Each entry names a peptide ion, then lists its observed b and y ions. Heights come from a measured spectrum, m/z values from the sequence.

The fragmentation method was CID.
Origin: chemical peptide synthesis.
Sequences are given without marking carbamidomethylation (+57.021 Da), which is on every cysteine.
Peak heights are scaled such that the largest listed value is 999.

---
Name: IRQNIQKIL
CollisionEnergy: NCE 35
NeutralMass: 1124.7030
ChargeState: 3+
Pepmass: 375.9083
data:
  132.102: 68  # y1
  135.600: 1  # b2²⁺
  187.144: 1  # y3²⁺
  245.186: 28  # y2
  251.173: 25  # y4²⁺
  256.651: 72  # b4²⁺
  270.192: 26  # b2
  307.715: 149  # y5²⁺
  313.193: 310  # b5²⁺
  364.737: 87  # y6²⁺
  373.281: 1  # y3
  398.251: 32  # b3
  428.766: 32  # y7²⁺
  441.269: 58  # b7²⁺
  497.811: 999  # b8²⁺
  501.340: 726  # y4
  506.817: 74  # y8²⁺
  512.294: 323  # b4
  614.424: 19  # y5
  625.378: 24  # b5
  728.466: 1  # y6
  753.437: 11  # b6
  881.532: 5  # b7

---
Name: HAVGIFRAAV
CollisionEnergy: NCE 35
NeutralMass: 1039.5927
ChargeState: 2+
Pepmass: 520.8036
data:
  189.123: 2  # y2
  209.103: 569  # b2
  239.642: 1  # b5²⁺
  260.160: 3  # y3
  282.169: 1  # y5²⁺
  308.172: 161  # b3
  313.176: 5  # b6²⁺
  365.193: 30  # b4
  367.221: 2  # y7²⁺
  391.227: 49  # b7²⁺
  416.262: 30  # y4
  426.746: 54  # b8²⁺
  452.274: 4  # y9²⁺
  462.264: 361  # b9²⁺
  478.277: 111  # b5
  563.330: 148  # y5
  625.346: 20  # b6
  676.414: 57  # y6
  733.436: 715  # y7
  781.447: 4  # b7
  832.504: 999  # y8
  852.484: 3  # b8
  903.541: 210  # y9
  923.521: 7  # b9

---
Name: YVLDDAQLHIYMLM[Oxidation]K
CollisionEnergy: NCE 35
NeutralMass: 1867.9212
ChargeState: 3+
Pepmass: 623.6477
data:
  263.139: 78  # b2
  294.148: 2  # y2
  376.223: 8  # b3
  407.232: 2  # y3
  476.243: 4  # y7²⁺
  491.250: 7  # b4
  528.261: 2  # b9²⁺
  532.785: 4  # y8²⁺
  538.273: 2  # y4
  584.803: 2  # b10²⁺
  596.815: 39  # y9²⁺
  606.277: 16  # b5
  632.333: 10  # y10²⁺
  666.335: 1  # b11²⁺
  677.314: 2  # b6
  689.846: 44  # y11²⁺
  701.336: 4  # y5
  731.855: 2  # b12²⁺
  747.360: 117  # y12²⁺
  788.397: 1  # b13²⁺
  803.902: 999  # y13²⁺
  853.436: 31  # y14²⁺
  861.915: 2  # b14²⁺
  918.457: 1  # b8
  951.479: 3  # y7
  1055.516: 1  # b9
  1064.563: 2  # y8
  1192.622: 1  # y9
  1263.659: 1  # y10

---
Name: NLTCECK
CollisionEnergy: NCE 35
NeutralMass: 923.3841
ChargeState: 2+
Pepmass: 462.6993
data:
  147.113: 71  # y1
  228.134: 348  # b2
  307.143: 58  # y2
  329.182: 77  # b3
  349.136: 48  # y5²⁺
  405.678: 90  # y6²⁺
  489.213: 10  # b4
  596.217: 177  # y4
  618.255: 136  # b5
  697.264: 999  # y5
  778.286: 151  # b6
  810.348: 11  # y6

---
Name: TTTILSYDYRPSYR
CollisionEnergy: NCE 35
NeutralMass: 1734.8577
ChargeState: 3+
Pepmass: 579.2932
data:
  175.119: 16  # y1
  203.103: 50  # b2
  213.111: 1  # y3²⁺
  304.150: 9  # b3
  338.182: 2  # y2
  417.234: 37  # b4
  421.219: 174  # y6²⁺
  425.214: 1  # y3
  478.733: 13  # y7²⁺
  522.267: 32  # y4
  530.318: 45  # b5
  560.265: 167  # y8²⁺
  603.781: 264  # y9²⁺
  607.806: 29  # b10²⁺
  617.350: 13  # b6
  656.333: 1  # b11²⁺
  660.323: 438  # y10²⁺
  716.865: 179  # y11²⁺
  767.388: 999  # y12²⁺
  841.432: 5  # y6
  895.441: 17  # b8
  956.458: 1  # y7
  1119.522: 1  # y8